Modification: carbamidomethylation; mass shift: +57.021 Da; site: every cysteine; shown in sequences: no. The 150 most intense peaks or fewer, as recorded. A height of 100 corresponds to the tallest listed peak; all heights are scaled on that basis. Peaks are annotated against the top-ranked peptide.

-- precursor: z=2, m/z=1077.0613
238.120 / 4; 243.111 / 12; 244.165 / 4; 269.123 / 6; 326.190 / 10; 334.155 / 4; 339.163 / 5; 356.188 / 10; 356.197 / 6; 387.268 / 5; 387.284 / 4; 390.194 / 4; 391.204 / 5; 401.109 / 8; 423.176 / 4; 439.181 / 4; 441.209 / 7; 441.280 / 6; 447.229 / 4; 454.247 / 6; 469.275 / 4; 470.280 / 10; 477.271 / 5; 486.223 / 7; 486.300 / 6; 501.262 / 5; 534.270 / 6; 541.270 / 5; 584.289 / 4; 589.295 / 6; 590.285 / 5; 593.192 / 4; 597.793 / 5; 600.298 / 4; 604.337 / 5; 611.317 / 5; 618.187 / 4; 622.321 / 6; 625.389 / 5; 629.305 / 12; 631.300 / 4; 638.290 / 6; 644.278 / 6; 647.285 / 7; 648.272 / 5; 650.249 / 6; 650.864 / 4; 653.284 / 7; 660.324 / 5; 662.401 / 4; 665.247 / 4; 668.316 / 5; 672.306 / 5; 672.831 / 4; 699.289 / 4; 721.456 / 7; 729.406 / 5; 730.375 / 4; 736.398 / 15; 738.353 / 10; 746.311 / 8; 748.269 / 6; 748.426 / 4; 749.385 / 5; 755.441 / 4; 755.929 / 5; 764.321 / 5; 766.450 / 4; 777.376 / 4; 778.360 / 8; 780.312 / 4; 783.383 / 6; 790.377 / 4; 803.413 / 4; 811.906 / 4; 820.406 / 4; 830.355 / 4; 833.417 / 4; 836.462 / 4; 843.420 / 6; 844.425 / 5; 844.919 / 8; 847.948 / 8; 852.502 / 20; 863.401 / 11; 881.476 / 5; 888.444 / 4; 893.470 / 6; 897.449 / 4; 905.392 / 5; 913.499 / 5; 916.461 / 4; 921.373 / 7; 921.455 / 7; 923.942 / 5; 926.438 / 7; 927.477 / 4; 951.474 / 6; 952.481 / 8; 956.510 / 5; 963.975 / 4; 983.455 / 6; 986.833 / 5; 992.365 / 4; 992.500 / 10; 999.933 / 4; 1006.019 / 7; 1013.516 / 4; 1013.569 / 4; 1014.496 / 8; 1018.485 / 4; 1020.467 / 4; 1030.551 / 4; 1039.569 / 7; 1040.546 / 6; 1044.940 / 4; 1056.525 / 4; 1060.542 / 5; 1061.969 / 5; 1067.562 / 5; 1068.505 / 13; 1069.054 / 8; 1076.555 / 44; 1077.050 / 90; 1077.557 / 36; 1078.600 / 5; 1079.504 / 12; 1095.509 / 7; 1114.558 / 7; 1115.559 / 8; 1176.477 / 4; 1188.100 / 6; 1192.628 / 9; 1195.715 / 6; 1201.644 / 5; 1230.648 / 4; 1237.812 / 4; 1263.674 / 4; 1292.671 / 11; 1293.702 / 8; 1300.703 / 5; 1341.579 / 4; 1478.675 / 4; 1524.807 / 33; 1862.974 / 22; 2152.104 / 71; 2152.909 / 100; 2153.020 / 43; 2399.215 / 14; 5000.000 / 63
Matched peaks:
y14: 1524.807
b3: 243.111
b6: 629.305
y10 13C: 1115.559
b10: 1039.569
y10: 1114.558
b4: 356.197
b4-NH3: 339.163
y9: 1013.516
y2: 244.165
y7: 730.375
b5: 469.275
y8: 916.461
Proposed peptides: {"NGALICPSLLTPWANSDVPK": "60%"}
Observed mass: 2152.108 Da

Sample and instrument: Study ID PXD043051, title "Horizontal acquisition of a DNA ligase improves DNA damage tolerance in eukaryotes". Species of origin: Adineta vaga. Sample details: material: whole animal soluble protein extract. Protease: trypsin. Acquisition was done on timsTOF Pro.